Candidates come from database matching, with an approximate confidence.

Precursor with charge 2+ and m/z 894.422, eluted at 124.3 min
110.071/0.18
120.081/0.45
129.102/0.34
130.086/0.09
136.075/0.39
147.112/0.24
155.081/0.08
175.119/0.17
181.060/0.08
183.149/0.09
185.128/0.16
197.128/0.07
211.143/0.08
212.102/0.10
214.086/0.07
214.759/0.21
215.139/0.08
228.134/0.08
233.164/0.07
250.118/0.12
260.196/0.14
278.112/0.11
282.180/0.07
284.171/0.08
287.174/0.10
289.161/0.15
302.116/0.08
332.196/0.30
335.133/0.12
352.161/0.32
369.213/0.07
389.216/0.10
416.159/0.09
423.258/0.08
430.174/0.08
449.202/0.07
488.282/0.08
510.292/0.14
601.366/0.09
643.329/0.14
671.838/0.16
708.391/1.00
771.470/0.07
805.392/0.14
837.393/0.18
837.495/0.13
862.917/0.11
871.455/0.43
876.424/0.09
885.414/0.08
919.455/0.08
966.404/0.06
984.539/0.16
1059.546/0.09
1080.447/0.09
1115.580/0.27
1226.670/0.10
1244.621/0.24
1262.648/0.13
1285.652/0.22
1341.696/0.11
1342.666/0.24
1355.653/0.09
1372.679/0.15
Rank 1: GGPGM[Oxidation]QEMLYPTSYLK
Reliability: 99%
Elemental formula: C79H122N18O25S2
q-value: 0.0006
Measured neutral mass: 1786.829 Da
Residues whose order the peaks leave open: G4-M5, P11-T12
Fragment ions: 147.112 y1; 260.196 y2; 423.258 y3; 510.292 y4; 708.391 y6; 871.455 y7; 984.539 y8; 1115.580 y9; 1244.621 y10; 1372.679 y11; 837.393 y14^2; 212.102 b3; 416.159 b5; 1080.447 b10; 129.102 y1-H2O; 130.086 y1-NH3; 1355.653 y11-NH3; 352.161 b5-CH4SO; 885.414 prec-H2O^2; 302.116 PGM[Oxidation] internal; 430.174 PGM[Oxidation]Q internal; 449.202 YPTS internal; 136.075 immonium Y

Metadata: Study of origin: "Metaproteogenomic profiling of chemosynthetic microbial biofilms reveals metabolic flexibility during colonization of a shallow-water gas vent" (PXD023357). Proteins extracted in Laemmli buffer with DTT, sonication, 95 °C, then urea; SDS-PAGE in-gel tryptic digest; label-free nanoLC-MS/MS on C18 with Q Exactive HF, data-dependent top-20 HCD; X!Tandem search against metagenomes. The sample: organism: microbial mat metagenome (Epsilon- and Gammaproteobacteria); material: filamentous microbial biofilm; setting: shallow-water marine gas vent, about 3 m depth; extract: total protein, Laemmli buffer and urea, in-gel trypsin digest; method: label-free nanoLC-MS/MS, C18, Q Exactive HF, data-dependent acquisition. Protease: trypsin.